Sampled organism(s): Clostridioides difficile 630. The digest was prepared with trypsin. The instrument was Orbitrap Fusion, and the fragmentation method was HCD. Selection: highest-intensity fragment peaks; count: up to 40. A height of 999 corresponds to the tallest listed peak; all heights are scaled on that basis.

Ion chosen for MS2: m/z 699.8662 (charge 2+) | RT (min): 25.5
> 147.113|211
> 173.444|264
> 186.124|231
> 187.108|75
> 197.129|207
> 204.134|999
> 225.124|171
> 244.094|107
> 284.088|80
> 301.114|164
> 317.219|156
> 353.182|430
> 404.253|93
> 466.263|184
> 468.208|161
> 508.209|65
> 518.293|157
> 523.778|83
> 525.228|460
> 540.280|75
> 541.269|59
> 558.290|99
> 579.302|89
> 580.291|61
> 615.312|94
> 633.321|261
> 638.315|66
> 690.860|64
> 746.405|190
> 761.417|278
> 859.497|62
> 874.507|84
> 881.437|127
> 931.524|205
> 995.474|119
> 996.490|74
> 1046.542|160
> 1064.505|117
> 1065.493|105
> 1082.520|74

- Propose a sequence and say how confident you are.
  [Gln->pyro-Glu]-QLQDGLKDNSIGK
ID confidence: confident

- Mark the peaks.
  204.13 y(2) | 525.23 b(5) | 353.18 b(3) | 761.42 y(7) | 633.32 y(6) | 186.12 y(2)-H2O | 147.11 y(1) | 197.13 a(2) | 931.52 y(9) | 466.26 y(9)++ | 225.12 b(2) | 301.11 internal QDG | 468.21 b(4) | 1046.54 y(10) | 518.29 y(5) | 317.22 y(3) | 881.44 b(8) | 995.47 b(9) | 1064.51 b(10)-H2O | 244.09 internal QD | 1065.49 b(10)-NH3 | 615.31 y(6)-H2O | 404.25 y(4) | 874.51 y(8) | 523.78 y(10)++ | 187.11 y(2)-NH3 | 1082.52 b(10) | 638.32 b(6) | 508.21 b(5)-NH3 | 690.86 parent-H2O++

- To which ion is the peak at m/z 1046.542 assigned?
  mz=1046.542; ion=y(10); description=the last 10 residues (DGLKDNSIGK), charge 1+

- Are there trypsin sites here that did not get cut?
  1, after K7.

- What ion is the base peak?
  m/z 204.134 is assigned as y(2), that is, the last 2 residues (GK), charge 1+.